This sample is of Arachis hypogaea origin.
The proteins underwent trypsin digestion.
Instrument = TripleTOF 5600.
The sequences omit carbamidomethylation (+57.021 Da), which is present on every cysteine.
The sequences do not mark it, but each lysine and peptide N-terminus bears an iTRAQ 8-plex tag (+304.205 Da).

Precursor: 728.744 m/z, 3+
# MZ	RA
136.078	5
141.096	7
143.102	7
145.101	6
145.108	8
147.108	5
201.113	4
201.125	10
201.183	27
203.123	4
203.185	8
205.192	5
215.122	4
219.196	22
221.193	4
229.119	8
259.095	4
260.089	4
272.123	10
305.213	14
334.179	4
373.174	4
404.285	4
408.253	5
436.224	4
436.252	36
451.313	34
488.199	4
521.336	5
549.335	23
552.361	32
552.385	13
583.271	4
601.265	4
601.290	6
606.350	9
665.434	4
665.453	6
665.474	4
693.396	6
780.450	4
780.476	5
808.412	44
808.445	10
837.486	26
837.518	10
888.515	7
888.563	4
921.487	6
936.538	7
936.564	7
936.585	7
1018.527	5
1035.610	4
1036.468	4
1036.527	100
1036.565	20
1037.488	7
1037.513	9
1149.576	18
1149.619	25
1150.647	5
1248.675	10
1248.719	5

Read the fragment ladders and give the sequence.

Precursor (3+) at m/z 728.744: neutral mass 2183.210 Da.

y ladder as read from the C-terminus, with water plus a proton (19.018) as the base:
y1 451.313: +432.295 = K(+304.21)
y2 552.361: +101.048 = T
y3 665.453: +113.092 = L/I
y4 780.476: +115.023 = D
y5 837.486: +57.010 = G
y6 936.564: +99.078 = V
Last y -> MH+ (whole peptide): 1247.65 = a gap, left open

We read the b series from the N-terminus, starting from a proton (1.007):
b1 436.252: +435.245 = M with the terminal +304.21
b2 549.335: +113.083 = L/I
b3 606.350: +57.015 = G
b4 693.396: +87.046 = S
b5 808.412: +115.016 = D
b6 921.487: +113.075 = L/I
b7 1036.527: +115.040 = D
b8 1149.619: +113.092 = L/I
b9 1248.675: +99.056 = V

Result: MLGSDIDLVVGDITK, 2183.233 Da (calculated). Note that the steps do not separate L from I.

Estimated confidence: very high
Peak labels: 229.119 (internal DI), 260.089 (internal GSD), 272.123 (internal VGD), 305.213 (cleaved tag), 408.253 (a1), 436.252 (b1), 451.313 (y1), 521.336 (a2), 549.335 (b2), 552.361 (y2), 606.350 (b3), 665.453 (y3), 693.396 (b4), 780.476 (y4), 808.412 (b5), 837.486 (y5), 921.487 (b6), 936.564 (y6), 1018.527 (b7-H2O), 1036.527 (b7), 1149.619 (b8), 1248.675 (b9)